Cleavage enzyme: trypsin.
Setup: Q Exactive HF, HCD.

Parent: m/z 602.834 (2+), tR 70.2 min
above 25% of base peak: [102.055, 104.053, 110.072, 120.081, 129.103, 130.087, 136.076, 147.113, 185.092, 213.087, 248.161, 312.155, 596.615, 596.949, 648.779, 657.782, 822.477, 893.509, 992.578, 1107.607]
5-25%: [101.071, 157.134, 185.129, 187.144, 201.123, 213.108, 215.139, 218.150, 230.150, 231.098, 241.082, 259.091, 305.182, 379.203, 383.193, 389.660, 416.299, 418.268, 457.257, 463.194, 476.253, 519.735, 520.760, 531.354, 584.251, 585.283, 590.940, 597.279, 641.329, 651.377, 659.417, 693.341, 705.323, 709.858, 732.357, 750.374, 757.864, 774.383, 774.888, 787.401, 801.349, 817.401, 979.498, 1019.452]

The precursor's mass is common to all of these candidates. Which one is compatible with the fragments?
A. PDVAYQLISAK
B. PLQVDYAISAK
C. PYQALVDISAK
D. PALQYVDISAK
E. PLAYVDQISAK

A, peptide PDVAYQLISAK. For the b and y ions, the match counts are 14 for A, 6 for B, 6 for C, 6 for D and 6 for E.

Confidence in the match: confident, 99%
Peak assignments:
101.071 → Q immonium
129.103 → y1-H2O
130.087 → y1-NH3
136.076 → Y immonium
147.113 → y1
185.092 → a2
201.123 → y2-NH3
213.087 → b2
218.150 → y2
305.182 → y3
312.155 → b3
383.193 → b4
418.268 → y4
476.253 → int. AYQL
531.354 → y5
659.417 → y6
787.401 → b7
822.477 → y7
893.509 → y8
992.578 → y9
1107.607 → y10